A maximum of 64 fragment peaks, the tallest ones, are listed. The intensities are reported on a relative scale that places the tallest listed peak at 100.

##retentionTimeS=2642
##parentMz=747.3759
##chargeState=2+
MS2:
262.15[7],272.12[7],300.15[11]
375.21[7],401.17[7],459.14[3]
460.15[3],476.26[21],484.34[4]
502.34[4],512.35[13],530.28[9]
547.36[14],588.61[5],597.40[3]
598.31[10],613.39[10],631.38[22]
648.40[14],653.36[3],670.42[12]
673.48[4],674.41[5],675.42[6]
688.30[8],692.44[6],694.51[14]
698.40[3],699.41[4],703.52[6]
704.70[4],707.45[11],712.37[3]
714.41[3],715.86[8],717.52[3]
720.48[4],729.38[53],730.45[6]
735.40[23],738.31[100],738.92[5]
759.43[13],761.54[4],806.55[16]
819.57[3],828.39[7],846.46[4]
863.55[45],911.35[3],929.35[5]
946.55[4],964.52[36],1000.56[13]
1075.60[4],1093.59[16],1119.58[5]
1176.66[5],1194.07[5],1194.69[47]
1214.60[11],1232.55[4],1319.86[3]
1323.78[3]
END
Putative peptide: (+57.02)-IETETGASTATISR
Reliability: moderate, 80%
Also possible: none of these - very weak, 20%
Measured neutral mass: 1492.737 Da
Labelled peaks: 262.15 y2, 375.21 y3, 476.26 y4, 547.36 y5, 648.40 y6, 735.40 y7, 806.55 y8, 863.55 y9, 964.52 y10, 1093.59 y11, 1194.69 y12, 1323.78 y13, 300.15 b2, 401.17 b3, 530.28 b4, 631.38 b5, 688.30 b6, 759.43 b7, 1119.58 b11, 1232.55 b12, 717.52 y7-H2O, 946.55 y10-H2O, 1075.60 y11-H2O, 1176.66 y12-H2O, 512.35 b4-H2O, 613.39 b5-H2O, 670.42 b6-H2O, 828.39 b8-H2O, 1000.56 b10-H2O, 1214.60 b12-H2O, 272.12 a2, 502.34 a4, 738.31 parent-H2O^2+

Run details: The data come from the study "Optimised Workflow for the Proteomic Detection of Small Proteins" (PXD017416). The sample was taken from Bacillus subtilis subsp. subtilis str. 168. Experimental condition: strain: 168 trp+; material: cells; extract: trypsin digest; method: LTQ Orbitrap Elite, CID. The enzyme used for digestion was trypsin. Fragmentation by CID. Fragments were measured at unit resolution, so match them within 0.5 m/z.